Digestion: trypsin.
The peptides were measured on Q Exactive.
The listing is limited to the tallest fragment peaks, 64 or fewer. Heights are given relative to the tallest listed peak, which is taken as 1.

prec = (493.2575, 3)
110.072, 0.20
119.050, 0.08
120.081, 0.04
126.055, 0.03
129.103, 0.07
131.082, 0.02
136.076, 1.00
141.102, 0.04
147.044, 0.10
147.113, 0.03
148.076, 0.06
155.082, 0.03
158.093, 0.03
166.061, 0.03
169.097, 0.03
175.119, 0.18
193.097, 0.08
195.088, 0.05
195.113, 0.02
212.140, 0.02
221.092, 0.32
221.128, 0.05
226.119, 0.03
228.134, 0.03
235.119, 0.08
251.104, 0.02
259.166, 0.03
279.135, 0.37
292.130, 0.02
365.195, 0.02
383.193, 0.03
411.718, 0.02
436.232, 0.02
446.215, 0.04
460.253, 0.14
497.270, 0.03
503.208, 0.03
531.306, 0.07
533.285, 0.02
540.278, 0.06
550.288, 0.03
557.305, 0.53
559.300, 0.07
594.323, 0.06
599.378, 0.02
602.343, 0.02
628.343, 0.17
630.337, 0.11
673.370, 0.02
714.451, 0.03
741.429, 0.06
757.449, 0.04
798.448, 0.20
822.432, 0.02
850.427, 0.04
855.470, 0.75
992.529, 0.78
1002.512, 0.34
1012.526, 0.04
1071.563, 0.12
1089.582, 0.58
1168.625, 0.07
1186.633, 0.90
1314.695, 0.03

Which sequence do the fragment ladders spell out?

With m/z 493.2575 and charge 3+, the precursor has a neutral mass of 1476.751 Da.

Here is the y series, read from the C-terminus and starting from water plus a proton (19.018):
y1 175.119: +156.101 = R
y 460.253: +285.134 = possibly E + R, or V + W (order not shown)
y 557.305: +97.052 = P
y 628.343: +71.038 = A
y 741.429: +113.086 = L/I
y 798.448: +57.019 = G
y 855.470: +57.022 = G
y 992.529: +137.059 = H
y 1089.582: +97.053 = P
y 1186.633: +97.051 = P
y 1314.695: +128.062 = possibly Q, or A + G (order not shown)
Beyond the last y ion, up to the whole peptide (MH+): 163.06 = Y

b ions, from the N-terminus, starting at a proton (1.007):
b2 221.092: +220.085 = possibly G + Y (order not shown)
b3 292.130: +71.038 = A
b 850.427: +558.297 = a gap, not read here

The complement of y 1314.695 lies 57.02 from b 221.092: G

These steps get as far as YGAPPHGGLAP(285.134 Da)R, leaving the gaps open. Mass does not tell L from I, so L stands for either.

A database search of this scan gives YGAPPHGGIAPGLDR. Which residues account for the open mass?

The gap of 285.134 is GLD, calculated 285.132.
Peptide mass: 1476.747 Da (calculated).

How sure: 99%
Interpreted peaks: 136.076: Imm-Y | 1186.633: y12 | 992.529: y10 | 855.470: y9 | 1089.582: y11 | 557.305: y5 | 221.092: b2 | 798.448: y8 | 110.072: Imm-H | 175.119: y1 | 628.343: y6 | 460.253: y4 | 1071.563: y11-H2O | 193.097: a2 | 235.119: int(PH) | 1168.625: y12-H2O | 559.300: int(PPHGGI) | 540.278: y5-NH3 | 741.429: y7 | 195.088: int(HG) | 850.427: b9 | 446.215: int(PPHGG) | 141.102: int(AP-CO) | 228.134: int(GGI) | 1314.695: y14 | 383.193: int(PGLD) | 169.097: int(AP) | 226.119: int(GAP) | 158.093: y1-NH3 | 155.082: int(PG) | 292.130: b3 | 365.195: int(HGGI) | 533.285: int(PHGGIA) | 195.113: int(PP) | 822.432: a9